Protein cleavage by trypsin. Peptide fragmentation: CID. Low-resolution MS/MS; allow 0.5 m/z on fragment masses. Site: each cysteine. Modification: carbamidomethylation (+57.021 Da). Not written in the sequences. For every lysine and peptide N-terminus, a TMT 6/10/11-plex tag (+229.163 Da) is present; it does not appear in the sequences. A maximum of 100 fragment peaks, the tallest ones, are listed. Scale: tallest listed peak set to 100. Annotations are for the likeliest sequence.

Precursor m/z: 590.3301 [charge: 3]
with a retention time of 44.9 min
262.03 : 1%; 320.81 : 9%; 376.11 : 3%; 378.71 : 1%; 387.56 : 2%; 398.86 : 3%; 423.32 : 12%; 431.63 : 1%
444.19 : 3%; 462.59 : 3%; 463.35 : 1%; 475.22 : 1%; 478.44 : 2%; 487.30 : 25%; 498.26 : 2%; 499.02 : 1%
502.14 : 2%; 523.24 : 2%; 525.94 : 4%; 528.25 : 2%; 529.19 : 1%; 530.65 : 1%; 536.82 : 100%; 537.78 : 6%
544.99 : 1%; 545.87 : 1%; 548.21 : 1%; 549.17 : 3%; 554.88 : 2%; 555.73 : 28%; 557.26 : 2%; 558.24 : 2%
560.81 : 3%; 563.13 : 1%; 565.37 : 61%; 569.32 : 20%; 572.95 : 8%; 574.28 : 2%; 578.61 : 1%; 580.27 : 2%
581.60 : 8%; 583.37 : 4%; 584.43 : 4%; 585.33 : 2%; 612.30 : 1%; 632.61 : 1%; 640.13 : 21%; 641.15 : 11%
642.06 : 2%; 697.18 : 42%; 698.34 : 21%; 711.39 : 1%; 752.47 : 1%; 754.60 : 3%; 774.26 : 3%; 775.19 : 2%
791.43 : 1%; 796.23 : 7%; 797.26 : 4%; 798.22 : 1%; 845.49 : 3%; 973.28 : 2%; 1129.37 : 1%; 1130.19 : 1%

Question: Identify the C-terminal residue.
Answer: It is arginine (R).

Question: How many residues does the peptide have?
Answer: 15 residues in total.

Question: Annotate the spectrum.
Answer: 640.13: y6, 320.81: y6^2, 697.18: y7 +G, 796.23: y8 +V, 398.86: y8^2, 462.59: y9^2 +Q, 498.26: y10^2 +A, 774.26: b5, 423.32: b6^2 +A, 973.28: b7 +Q, 487.30: b7^2, 536.82: b8^2 +V, 565.37: b9^2 +G, 641.15: y6 isotope, 698.34: y7 isotope, 775.19: b5 isotope, 797.26: y8 isotope

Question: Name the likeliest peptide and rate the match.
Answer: SVETQAQVGPPALSR
Estimated probability: 0.99

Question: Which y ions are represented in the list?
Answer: y6, y7, y8, y9 and y10.

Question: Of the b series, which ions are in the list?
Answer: b5, b6, b7, b8 and b9.

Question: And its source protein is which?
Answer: Conserved oligomeric Golgi complex subunit 1 (Cog1, Q9Z160), residues 928 to 942 (other genes whose proteins hold it: 1).